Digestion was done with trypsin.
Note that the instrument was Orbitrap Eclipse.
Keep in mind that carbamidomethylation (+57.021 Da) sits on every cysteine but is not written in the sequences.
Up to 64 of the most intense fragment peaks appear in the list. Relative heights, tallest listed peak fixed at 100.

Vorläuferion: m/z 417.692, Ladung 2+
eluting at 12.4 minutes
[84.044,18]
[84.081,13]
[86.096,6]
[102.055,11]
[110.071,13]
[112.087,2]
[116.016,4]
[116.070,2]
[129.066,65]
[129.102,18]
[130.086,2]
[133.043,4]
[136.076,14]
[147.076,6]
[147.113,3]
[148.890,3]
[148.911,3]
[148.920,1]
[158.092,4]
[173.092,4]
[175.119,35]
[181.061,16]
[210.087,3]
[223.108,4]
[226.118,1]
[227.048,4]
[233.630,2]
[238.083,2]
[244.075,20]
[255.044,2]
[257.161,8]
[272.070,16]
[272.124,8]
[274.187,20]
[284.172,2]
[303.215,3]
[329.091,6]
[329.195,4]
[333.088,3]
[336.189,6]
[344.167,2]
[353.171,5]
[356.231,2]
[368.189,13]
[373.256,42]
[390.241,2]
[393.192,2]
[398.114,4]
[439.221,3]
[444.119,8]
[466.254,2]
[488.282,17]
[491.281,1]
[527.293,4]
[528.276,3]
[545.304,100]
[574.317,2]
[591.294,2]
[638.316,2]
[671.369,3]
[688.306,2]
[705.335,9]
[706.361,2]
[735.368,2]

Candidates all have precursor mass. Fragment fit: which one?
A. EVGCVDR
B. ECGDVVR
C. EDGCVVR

Candidate B: ECGDVVR.

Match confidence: confident, 99%
Fragment annotation: [(84.044, "imm. E-H2O"), (102.055, "a1"), (112.087, "imm. R-NH3"), (133.043, "imm. C(cam)"), (158.092, "y1-NH3"), (175.119, "y1"), (257.161, "y2-NH3"), (272.070, "b2-H2O"), (272.124, "internal GDV"), (274.187, "y2"), (329.091, "b3-H2O"), (333.088, "internal CGD"), (344.167, "y6-H2O^2"), (353.171, "y6^2"), (356.231, "y3-NH3"), (373.256, "y3"), (444.119, "b4-H2O"), (488.282, "y4"), (527.293, "y5-H2O"), (528.276, "y5-NH3"), (545.304, "y5"), (688.306, "y6-NH3"), (705.335, "y6")]